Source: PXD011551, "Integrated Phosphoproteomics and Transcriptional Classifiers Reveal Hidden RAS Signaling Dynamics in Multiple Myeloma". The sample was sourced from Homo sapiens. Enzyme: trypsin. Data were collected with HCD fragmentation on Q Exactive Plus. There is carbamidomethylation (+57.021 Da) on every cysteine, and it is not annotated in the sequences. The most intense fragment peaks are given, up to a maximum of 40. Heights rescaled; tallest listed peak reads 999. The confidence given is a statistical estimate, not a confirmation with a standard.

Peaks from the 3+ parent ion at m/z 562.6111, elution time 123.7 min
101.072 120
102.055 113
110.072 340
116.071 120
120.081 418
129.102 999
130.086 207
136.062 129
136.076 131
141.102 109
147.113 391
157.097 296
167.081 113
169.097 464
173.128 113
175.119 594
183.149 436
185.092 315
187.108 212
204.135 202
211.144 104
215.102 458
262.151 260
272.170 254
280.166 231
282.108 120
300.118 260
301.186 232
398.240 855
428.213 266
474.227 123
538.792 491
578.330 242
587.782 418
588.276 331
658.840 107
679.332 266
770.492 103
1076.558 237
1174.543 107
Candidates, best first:
  VDSPLPSDKAPT(+79.97)PPGK | 0.85
  VDSPLPS(+79.97)DKAPTPPGK | 0.05
The fragments leave the site open.
PTMs: phosphorylation on T12
Elemental formula: C71H117N18O27P
Monoisotopic mass: 1684.8073 Da
Precursor error: +2.5 ppm
Intensity explained: 50%
Bonds covered: 6 of 15
Measured neutral mass: 1684.811 Da
Order not shown by the fragments: V1-D2, S3-L5, P6-T12
Explained peaks (best match): 129.102 -> y1-H2O, 130.086 -> y1-NH3, 147.113 -> y1, 187.108 -> a2, 204.135 -> y2, 215.102 -> b2, 282.108 -> DSP-H2O internal, 300.118 -> DSP internal, 301.186 -> y3, 398.240 -> y4, 428.213 -> PSDK internal, 538.792 -> y11-H3PO4(2+), 578.330 -> y6-H3PO4, 587.782 -> y11(2+), 1076.558 -> y11-H3PO4, 1174.543 -> y11